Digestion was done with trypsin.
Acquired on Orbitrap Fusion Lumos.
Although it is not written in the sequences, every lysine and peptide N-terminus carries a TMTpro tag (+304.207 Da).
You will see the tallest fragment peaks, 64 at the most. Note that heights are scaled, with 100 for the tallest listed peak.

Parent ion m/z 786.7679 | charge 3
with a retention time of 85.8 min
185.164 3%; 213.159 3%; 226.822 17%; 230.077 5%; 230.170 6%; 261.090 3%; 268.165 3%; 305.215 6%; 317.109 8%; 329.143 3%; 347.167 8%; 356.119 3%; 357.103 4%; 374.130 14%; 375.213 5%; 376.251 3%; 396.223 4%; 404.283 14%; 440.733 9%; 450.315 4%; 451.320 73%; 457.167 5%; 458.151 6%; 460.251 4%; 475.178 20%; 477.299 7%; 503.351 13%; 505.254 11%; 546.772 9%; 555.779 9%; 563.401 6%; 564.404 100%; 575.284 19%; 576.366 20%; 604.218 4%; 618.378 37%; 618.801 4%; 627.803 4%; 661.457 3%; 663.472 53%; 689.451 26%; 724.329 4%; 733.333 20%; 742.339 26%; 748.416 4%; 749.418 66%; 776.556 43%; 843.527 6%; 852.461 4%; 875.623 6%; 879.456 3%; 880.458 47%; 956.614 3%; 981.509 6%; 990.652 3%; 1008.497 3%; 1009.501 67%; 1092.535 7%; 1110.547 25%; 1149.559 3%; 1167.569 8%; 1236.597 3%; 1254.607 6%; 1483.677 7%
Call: VVDMMETGSNDVLVIK (fair, 65%); alternatively VVDMMETGSNDVIVIK (speculative, 35%)
Measured neutral mass: 2357.282 Da
Assigned peaks, taking the likeliest candidate: int(VL-CO) at 185.164; int(VL) at 213.159; int(ND) at 230.077; int(ME) at 261.090; cleaved tag at 305.215; int(SND) at 317.109; int(NDV) at 329.143; int(GSND) at 374.130; b1 at 404.283; y1 at 451.320; b2 at 503.351; y2 at 564.404; b3 at 618.378; y3 at 663.472; b4 at 749.418; y4 at 776.556; a5 at 852.461; y5 at 875.623; b5 at 880.458; a6 at 981.509; y6 at 990.652; b6 at 1009.501; b7-H2O at 1092.535; b7 at 1110.547; b8-H2O at 1149.559; b8 at 1167.569; b9-H2O at 1236.597; b9 at 1254.607; b11 at 1483.677